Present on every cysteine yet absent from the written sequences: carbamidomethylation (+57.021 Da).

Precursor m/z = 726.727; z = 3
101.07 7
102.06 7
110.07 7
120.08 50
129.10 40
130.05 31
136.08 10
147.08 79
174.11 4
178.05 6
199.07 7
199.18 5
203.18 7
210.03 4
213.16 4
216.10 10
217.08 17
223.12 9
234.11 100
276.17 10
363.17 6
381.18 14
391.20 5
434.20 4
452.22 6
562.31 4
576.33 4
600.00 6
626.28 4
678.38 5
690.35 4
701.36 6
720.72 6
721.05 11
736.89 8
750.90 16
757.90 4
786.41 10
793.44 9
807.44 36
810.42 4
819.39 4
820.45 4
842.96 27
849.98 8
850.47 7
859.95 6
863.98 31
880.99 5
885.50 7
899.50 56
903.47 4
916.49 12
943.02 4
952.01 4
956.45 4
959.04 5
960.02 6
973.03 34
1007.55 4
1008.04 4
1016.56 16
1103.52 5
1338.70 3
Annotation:
| m/z | ion |
|---|---|
| 147.08 | y1 |
| 234.11 | y2 |
| 381.18 | y3 |
| 452.22 | y4 |
| 952.01 | y17^2 |
| 276.17 | b2 |
| 391.20 | b3 |
| 690.35 | b6 |
| 819.39 | b7 |
| 956.45 | b8 |
| 1103.52 | b9 |
| 701.36 | b12^2 |
| 750.90 | b13^2 |
| 807.44 | b14^2 |
| 863.98 | b15^2 |
| 899.50 | b16^2 |
| 973.03 | b17^2 |
| 1016.56 | b18^2 |
| 130.05 | y1-NH3 |
| 216.10 | y2-H2O |
| 217.08 | y2-NH3 |
| 363.17 | y3-H2O |
| 434.20 | y4-H2O |
| 1007.55 | b18-H2O^2 |
| 1008.04 | b18-NH3^2 |
| 720.72 | precursor-H2O^3 |
| 721.05 | precursor-NH3^3 |
| 213.16 | LV internal |
| 101.07 | imm(Q) |
| 102.06 | imm(E) |
| 110.07 | imm(H) |
| 120.08 | imm(F) |
Plausible peptides:
  FKDLGEEHFKGLVLIAFSQ [99%]
PTMs: none; Chemical formula: C103H156N24O28; Monoisotopic mass: 2177.1521 Da; Explained intensity: 71%; Backbone bonds with an ion: 13 of 18; Measured neutral mass: 2177.159 Da; Stretches of unproven order: F1-K2, L4-E6, K10-L12

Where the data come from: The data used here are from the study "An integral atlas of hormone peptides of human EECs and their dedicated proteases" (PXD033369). This one is from Homo sapiens. Conditions of this sample: genotype: CPE knockout. Protease digestion: not performed. The peptides were measured on Orbitrap Exploris 480.